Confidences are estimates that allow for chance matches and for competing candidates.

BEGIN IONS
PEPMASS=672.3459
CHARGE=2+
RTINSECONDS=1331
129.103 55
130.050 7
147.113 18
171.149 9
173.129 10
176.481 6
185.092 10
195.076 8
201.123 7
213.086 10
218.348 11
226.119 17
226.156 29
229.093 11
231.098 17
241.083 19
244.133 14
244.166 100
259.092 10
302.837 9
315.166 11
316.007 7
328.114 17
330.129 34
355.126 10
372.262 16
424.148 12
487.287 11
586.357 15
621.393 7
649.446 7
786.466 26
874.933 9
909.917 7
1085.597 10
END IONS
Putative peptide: EENNASIVDKPK
Posterior probability: 99%
Elemental formula: C56H94N16O22; Mass error: +3.3 ppm; Backbone bonds with an ion: 7 of 11; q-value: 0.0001; Order taken from the database: N3-A5, S6-I7
Assigned peaks:
mz,ion
147.113,y1+
244.166,y2+
372.262,y3+
487.287,y4+
586.357,y5+
786.466,y7+
1085.597,y10+
259.092,b2+
129.103,y1-H2O+
226.156,y2-H2O+
241.083,b2-H2O+
355.126,b3-H2O+
231.098,a2+
173.129,internal SI-CO
201.123,internal SI
229.093,internal NN

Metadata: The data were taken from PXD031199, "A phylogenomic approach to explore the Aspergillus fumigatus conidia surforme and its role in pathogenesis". Recorded for this sample: material: conidial surface peptides (trypsin shaving); medium: potato dextrose agar. Cleaved with trypsin. The instrument was Q Exactive HF.